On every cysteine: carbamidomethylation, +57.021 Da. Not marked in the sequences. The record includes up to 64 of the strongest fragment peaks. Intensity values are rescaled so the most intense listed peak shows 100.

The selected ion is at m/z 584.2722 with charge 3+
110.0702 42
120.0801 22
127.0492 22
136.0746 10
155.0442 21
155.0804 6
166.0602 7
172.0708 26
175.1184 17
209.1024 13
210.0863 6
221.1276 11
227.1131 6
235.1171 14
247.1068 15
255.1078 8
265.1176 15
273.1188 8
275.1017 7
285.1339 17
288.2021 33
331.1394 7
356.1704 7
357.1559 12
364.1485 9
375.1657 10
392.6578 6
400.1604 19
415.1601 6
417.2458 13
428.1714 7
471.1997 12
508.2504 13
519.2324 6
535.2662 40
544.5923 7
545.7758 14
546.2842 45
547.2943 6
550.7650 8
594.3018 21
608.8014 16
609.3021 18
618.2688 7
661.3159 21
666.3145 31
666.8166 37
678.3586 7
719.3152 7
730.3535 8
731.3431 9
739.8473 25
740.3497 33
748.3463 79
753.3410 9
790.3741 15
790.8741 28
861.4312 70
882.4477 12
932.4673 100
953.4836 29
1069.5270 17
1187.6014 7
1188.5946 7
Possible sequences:
#1 GNTFDFHALSDEELR | 0.99
Modified residues: none | Molecular formula: C76H111N21O27 | Monoisotopic mass: 1749.7958 Da | Precursor error: -0.6 ppm | Share of listed intensity explained: 71% | Backbone bonds with an ion: 13 of 14 | Taxon: Toxoplasma gondii | Residues whose order the peaks leave open: G1-N2
Assigned peaks:
932.4673: y8
748.3463: y6
861.4312: y7
546.2842: y4
110.0702: imm. H
535.2662: y9 2+
666.8166: y11 2+ iso1
740.3497: y12 2+ iso1
288.2021: y2
666.3145: y11 2+
790.8741: y13 2+ iso1
172.0708: b2
739.8473: y12 2+
120.0801: imm. F
155.0442: b2-NH3
661.3159: y5
400.1604: DFH internal
609.3021: y10 2+ iso1
285.1339: FH internal
1069.5270: y9
175.1184: y1
608.8014: y10 2+
790.3741: y13 2+
417.2458: y3
209.1024: HA internal
471.1997: DFHA internal
364.1485: TFD internal
255.1078: b3-H2O
273.1188: b3
356.1704: FHA internal

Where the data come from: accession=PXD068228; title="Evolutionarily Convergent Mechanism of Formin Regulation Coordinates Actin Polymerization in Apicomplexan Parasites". The specimen is from Toxoplasma gondii ME49. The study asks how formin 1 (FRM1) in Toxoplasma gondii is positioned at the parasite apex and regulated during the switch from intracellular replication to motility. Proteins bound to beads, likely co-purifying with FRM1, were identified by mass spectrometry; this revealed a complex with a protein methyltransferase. Experimental condition: strain: ME49; extract: in-gel tryptic digest. Enzymatic digestion was performed using trypsin. What were the spectra measured on? Orbitrap Eclipse.